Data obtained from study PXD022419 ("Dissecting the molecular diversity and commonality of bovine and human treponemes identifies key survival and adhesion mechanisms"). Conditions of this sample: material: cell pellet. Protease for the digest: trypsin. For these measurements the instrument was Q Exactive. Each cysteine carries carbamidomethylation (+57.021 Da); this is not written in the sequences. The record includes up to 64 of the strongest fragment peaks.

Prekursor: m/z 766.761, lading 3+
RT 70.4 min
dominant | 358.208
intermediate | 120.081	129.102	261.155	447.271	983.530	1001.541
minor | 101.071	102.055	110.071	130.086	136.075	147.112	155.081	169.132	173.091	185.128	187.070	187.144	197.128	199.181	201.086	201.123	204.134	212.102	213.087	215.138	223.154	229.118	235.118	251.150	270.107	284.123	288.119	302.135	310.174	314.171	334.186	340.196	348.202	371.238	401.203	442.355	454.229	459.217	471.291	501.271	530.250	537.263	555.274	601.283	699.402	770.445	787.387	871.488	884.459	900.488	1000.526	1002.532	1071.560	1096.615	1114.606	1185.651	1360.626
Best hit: VPHIPVAGETILAETADIIPGGK - near certain, 99%
Mods: none
Formula: C104H172N26O32
Monoisotopic mass: 2297.2631 Da
Intensity explained: 80%
Bonds covered: 15 of 22
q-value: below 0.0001
Labelled peaks: imm. E 102.055 | imm. H 110.071 | y1-H2O 129.102 | y1-NH3 130.086 | y1 147.112 | internal-PG 155.081 | a2 169.132 | internal-TA 173.091 | internal-LA 185.128 | internal-GE 187.070 | internal-TI-CO 187.144 | b2 197.128 | internal-AE 201.086 | internal-DI-CO 201.123 | y2 204.134 | internal-PGG 212.102 | internal-TI 215.138 | internal-HI-CO 223.154 | internal-DI 229.118 | internal-PH 235.118 | internal-HI 251.150 | y3 261.155 | internal-GET-H2O 270.107 | internal-AET-H2O 284.123 | internal-GET 288.119 | internal-AET 302.135 | internal-LAE 314.171 | b3 334.186 | y4-H2O 340.196 | internal-PHI 348.202 | y4 358.208 | internal-GETI 401.203 | b4 447.271 | internal-PVAGE 454.229 | y5 471.291 | b10(2+) 501.271 | internal-PVAGET 555.274 | y7 699.402 | y8 770.445 | y9 871.488 | b9 900.488 | b10-H2O 983.530 | y10 1000.526 | b10 1001.541 | y11 1071.560 | b11-H2O 1096.615